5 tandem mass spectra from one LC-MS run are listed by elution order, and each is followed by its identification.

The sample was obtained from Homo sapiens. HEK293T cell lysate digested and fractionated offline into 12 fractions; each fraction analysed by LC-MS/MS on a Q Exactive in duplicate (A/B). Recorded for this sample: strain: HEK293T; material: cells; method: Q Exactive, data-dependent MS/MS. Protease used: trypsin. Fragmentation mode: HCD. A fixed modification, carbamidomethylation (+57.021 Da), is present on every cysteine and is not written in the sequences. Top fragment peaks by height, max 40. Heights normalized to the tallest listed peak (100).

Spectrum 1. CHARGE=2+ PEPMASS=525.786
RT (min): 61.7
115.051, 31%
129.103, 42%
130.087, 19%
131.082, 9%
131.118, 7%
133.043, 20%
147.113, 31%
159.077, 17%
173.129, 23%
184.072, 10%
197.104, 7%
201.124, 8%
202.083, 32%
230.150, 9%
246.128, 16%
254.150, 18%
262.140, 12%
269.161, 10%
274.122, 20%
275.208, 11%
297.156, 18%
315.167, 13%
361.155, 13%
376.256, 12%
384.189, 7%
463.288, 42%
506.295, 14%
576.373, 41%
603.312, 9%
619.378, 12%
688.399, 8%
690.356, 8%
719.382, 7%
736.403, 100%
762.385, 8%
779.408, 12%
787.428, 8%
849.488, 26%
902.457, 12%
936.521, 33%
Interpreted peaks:
147.11  y1 +K
275.21  y2 +K
376.26  y3 +T
463.29  y4 +S
576.37  y5 +I
736.40  y6 +C
849.49  y7 +L
936.52  y8 +S
115.05  b1 +[Carbamyl]-A
202.08  b2 +S
315.17  b3 +L
129.10  y1-H2O
130.09  y1-NH3
719.38  y6-NH3
184.07  b2-H2O
297.16  b3-H2O
173.13  SL-CO internal
201.12  SL internal
230.15  TK internal
246.13  LC-CO internal
274.12  LC internal
361.16  SLC internal
133.04  immonium C(cam)
Top hit: [Carbamyl]-ASLCISTKK
P(correct): 99%
Monoisotopic mass: 1049.5539 Da | Matched intensity: 77% | Neutral mass: 1049.557 Da

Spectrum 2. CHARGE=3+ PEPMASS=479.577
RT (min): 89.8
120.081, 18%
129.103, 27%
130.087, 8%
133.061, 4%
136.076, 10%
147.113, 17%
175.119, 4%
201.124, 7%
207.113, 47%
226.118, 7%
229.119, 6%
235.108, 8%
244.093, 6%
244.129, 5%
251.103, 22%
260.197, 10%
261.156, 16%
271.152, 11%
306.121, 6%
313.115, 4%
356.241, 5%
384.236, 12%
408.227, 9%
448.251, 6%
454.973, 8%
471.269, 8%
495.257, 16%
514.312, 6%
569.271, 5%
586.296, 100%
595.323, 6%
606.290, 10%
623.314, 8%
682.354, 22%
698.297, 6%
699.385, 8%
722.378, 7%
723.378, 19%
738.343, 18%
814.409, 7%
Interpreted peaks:
147.11  y1 +K
261.16  y2 +N
408.23  y3 +F
495.26  y4 +S
623.31  y5 +Q
738.34  y6 +D
271.15  b2 +RN
384.24  b3 +L
471.27  b4 +S
586.30  b5 +D
699.39  b6 +I
814.41  b7 +D
129.10  y1-H2O
130.09  y1-NH3
244.13  y2-NH3
606.29  y5-NH3
569.27  b5-NH3
682.35  b6-NH3
356.24  a3
201.12  LS internal
207.11  SF-CO internal
229.12  DI internal
235.11  SF internal
244.09  DQ internal
120.08  immonium F
Top hit: RNLSDIDQSFNK
P(correct): 99%
Monoisotopic mass: 1435.7056 Da | Matched intensity: 76% | Neutral mass: 1435.709 Da

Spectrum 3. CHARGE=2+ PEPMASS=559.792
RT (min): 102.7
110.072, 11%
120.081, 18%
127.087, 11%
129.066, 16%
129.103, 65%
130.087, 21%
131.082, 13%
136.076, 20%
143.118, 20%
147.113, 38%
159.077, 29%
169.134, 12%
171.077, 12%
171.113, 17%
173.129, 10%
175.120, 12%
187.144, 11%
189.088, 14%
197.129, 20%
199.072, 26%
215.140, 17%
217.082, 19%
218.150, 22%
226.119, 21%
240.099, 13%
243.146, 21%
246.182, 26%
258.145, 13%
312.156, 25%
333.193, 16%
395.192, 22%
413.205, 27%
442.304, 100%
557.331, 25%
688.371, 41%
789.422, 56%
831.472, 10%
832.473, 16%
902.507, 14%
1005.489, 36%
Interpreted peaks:
147.11  y1 +K
246.18  y2 +V
442.30  y4 +PV
557.33  y5 +D
688.37  y6 +M
789.42  y7 +T
902.51  y8 +L
217.08  b2 +Q[Deamidated]S
129.10  y1-H2O
130.09  y1-NH3
199.07  b2-H2O
312.16  b3-H2O
413.21  b4-H2O
189.09  a2
169.13  PV-CO internal
187.14  LT-CO internal
197.13  PV internal
215.14  LT internal
Top hit: Q[Deamidated]SLTMDPVVK
P(correct): 99%
Monoisotopic mass: 1117.5689 Da | Matched intensity: 60% | Neutral mass: 1117.569 Da

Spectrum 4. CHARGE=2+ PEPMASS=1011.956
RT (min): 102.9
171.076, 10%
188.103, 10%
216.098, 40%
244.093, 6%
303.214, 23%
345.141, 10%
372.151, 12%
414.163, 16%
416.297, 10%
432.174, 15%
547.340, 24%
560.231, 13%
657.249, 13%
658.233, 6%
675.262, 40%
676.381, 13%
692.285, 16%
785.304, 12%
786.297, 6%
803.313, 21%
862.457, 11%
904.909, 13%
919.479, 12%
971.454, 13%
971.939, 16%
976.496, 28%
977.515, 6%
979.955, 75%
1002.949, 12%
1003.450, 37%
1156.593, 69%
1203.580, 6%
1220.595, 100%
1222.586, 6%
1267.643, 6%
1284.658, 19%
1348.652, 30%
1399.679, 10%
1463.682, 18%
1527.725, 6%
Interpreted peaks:
303.21  y2 +RK
416.30  y3 +I
547.34  y4 +M
676.38  y5 +E
862.46  y6 +W
919.48  y7 +G
976.50  y8 +G
1220.60  y10 +PM[Oxidation]
1348.65  y11 +Q
1463.68  y12 +D
216.10  b2 +NT
432.17  b4 +SE
560.23  b5 +Q
675.26  b6 +D
803.31  b7 +Q
1156.59  y10-CH4SO
1203.58  y10-NH3
1284.66  y11-CH4SO
1399.68  y12-CH4SO
414.16  b4-H2O
657.25  b6-H2O
658.23  b6-NH3
785.30  b7-H2O
786.30  b7-NH3
188.10  a2
979.96  prec-CH4SO++
1002.95  prec-H2O++
1003.45  prec-NH3++
244.09  QD internal
345.14  SEQ internal
372.15  QDQ internal
Top hit: NTSEQDQPM[Oxidation]GGWEMIRK
P(correct): 99%
Monoisotopic mass: 2021.8935 Da | Matched intensity: 89% | Neutral mass: 2021.897 Da

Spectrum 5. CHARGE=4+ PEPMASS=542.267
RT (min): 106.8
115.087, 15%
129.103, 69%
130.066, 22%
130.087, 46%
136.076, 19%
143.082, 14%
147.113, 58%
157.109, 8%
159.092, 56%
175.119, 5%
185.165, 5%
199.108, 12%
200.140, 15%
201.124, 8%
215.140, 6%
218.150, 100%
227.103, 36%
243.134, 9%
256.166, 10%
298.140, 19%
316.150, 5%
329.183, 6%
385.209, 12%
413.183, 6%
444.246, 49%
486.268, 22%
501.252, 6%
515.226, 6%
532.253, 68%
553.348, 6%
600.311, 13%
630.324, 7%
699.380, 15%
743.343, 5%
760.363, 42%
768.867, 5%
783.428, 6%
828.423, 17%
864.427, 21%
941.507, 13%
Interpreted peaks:
147.11  y1 +K
218.15  y2 +A
444.25  y4 +PE
630.32  y5 +W
864.43  y7 +AY
532.25  b4
760.36  b6 +LD
768.87  b12++
129.10  y1-H2O
130.09  y1-NH3
200.14  y2-H2O
201.12  y2-NH3
329.18  y3-H2O
515.23  b4-NH3
743.34  b6-NH3
199.11  PE-CO internal
227.10  PE internal
298.14  PEA internal
413.18  WPE internal
136.08  immonium Y
159.09  immonium W
Top hit: RPYDLDRRDDAYWPEAK
P(correct): 90%
Monoisotopic mass: 2165.0290 Da | Matched intensity: 76% | Neutral mass: 2165.039 Da